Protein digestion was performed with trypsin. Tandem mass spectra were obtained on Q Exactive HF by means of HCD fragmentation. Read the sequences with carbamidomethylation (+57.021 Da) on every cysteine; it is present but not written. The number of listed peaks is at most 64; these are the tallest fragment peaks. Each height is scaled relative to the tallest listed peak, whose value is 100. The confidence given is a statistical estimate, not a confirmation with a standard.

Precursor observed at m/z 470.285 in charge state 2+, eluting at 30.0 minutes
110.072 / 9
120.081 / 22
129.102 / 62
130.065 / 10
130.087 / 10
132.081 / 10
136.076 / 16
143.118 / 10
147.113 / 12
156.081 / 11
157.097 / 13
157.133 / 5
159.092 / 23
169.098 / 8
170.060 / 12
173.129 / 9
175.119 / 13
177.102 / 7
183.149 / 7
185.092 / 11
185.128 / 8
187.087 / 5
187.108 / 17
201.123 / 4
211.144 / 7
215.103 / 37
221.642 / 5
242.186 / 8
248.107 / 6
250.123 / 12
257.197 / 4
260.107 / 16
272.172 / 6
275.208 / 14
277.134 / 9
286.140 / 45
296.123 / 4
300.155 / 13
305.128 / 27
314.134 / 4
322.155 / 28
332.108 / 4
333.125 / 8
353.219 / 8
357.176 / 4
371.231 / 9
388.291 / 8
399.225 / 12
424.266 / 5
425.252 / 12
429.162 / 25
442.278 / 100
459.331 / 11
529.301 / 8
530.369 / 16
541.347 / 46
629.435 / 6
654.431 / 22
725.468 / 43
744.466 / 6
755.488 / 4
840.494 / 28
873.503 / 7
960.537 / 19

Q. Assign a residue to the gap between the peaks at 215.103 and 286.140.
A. The residue mass of alanine (A) is 71.037, which matches the gap of 71.037.

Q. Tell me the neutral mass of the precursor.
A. Using (m/z − 1.00728) × 2, the mass is 938.555 Da.

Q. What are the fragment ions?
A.
  175.119 y1
  187.108 a2
  215.103 b2
  221.642 y4(2+)
  286.140 b3
  300.155 int(DAL)
  371.231 a4
  399.225 b4
  424.266 y4-18
  425.252 y4-17
  442.278 y4
  541.347 y5
  654.431 y6
  725.468 y7
  840.494 y8

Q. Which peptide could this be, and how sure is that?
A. {"VDALVPIGR": "99%"}

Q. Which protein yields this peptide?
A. ATP synthase subunit alpha, mitochondrial (ATP1, P07251), residues 190 to 198.

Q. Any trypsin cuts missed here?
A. No site was missed.

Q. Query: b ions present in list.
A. b2, b3 and b4.